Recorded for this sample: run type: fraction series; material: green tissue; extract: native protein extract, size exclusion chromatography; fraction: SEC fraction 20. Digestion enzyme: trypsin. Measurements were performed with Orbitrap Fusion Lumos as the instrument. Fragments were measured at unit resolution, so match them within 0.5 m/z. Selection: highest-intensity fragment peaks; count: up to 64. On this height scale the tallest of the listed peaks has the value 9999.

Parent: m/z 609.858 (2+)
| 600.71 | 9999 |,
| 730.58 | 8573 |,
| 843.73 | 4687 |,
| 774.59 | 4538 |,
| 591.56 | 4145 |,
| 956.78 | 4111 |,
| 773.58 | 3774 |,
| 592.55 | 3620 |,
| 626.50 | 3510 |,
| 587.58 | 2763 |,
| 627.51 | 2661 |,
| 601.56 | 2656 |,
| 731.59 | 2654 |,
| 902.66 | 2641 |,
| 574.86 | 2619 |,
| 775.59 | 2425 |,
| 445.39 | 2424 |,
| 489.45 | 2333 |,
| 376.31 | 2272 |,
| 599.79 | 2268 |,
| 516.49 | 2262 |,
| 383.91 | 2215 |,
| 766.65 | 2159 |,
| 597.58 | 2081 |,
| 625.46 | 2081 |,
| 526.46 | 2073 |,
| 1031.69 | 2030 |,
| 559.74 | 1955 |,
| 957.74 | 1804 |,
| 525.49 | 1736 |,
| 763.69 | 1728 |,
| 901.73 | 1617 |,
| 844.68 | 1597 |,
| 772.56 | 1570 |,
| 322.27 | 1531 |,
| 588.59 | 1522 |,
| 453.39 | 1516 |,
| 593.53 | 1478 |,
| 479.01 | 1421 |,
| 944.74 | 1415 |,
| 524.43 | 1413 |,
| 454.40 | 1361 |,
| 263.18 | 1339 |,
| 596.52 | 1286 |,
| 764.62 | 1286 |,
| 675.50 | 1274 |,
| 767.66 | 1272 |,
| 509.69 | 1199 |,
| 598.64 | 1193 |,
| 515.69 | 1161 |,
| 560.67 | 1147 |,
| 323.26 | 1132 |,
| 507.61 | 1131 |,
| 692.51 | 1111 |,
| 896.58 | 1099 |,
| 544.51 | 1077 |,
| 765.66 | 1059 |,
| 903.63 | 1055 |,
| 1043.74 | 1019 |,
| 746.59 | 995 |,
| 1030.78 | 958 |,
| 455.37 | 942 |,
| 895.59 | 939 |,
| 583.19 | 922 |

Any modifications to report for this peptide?
Nope.

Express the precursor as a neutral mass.
1217.701 Da, from (m/z − 1.00728) × 2.

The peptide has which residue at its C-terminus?
Residue: lysine (K).

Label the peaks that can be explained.
445.39 -> y4+; 544.51 -> y5+ +V; 730.58 -> y7+ +GE; 843.73 -> y8+ +L; 956.78 -> y9+ +I; 479.01 -> y9++; 263.18 -> b2+ +VY; 376.31 -> b3+ +I; 489.45 -> b4+ +L; 675.50 -> b6+ +GE; 774.59 -> b7+ +V; 944.74 -> b9+ +GI; 600.71 -> precursor-H2O++; 731.59 -> y7+ iso1; 775.59 -> b7+ iso1; 844.68 -> y8+ iso1; 957.74 -> y9+ iso1

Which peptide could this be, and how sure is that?
* VYILGEVGIQK (high, 99%)

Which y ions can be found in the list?
y4, y5, y7, y8 and y9.

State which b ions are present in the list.
b2, b3, b4, b6, b7 and b9.

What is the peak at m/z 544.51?
m/z 544.51 corresponds to y5+, i.e. the last 5 residues (VGIQK), charge 1+.

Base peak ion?
For m/z 600.71, the assignment is precursor-H2O++: the whole peptide after loss of water.